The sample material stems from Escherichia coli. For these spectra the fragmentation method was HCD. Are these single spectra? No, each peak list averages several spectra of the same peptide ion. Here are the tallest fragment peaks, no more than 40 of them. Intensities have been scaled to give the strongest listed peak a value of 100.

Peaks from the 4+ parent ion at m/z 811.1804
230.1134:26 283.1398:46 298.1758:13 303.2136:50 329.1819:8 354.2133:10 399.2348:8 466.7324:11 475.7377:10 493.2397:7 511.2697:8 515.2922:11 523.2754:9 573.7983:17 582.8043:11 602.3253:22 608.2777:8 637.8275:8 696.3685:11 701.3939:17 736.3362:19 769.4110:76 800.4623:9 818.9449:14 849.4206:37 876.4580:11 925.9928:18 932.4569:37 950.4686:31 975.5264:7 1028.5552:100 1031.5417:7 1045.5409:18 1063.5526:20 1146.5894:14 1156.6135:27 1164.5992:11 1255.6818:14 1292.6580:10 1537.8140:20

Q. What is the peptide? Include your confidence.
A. NLNHEGALTLTQVVDVPGQVQPMVVSPDKR
Est. probability: 0.99

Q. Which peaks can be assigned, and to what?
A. y2 at 303.2136, y4 at 515.2922, y5 at 602.3253, y6 at 701.3939, y7 at 800.4623, y9 at 1028.5552, y10 at 1156.6135, y11 at 1255.6818, y14 at 1537.8140, y14++ at 769.4110, y15++ at 818.9449, y16++ at 876.4580, y17++ at 925.9928, y18++ at 975.5264, b5 at 608.2777, b7 at 736.3362, b8 at 849.4206, b9 at 950.4686, b9++ at 475.7377, b10 at 1063.5526, b11 at 1164.5992, b11++ at 582.8043, b12 at 1292.6580, b13++ at 696.3685, b9-H2O at 932.4569, b9-H2O++ at 466.7324, b10-H2O at 1045.5409, b10-H2O++ at 523.2754, b11-H2O++ at 573.7983, b12-H2O++ at 637.8275, internal TQ at 230.1134, internal PGQ at 283.1398, internal TQV at 329.1819

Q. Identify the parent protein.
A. 6-phosphogluconolactonase (pgl, P52697), residues 19 to 48.

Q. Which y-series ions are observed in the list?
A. y2, y4, y5, y6, y7, y9, y10, y11, y14, y15, y16, y17 and y18.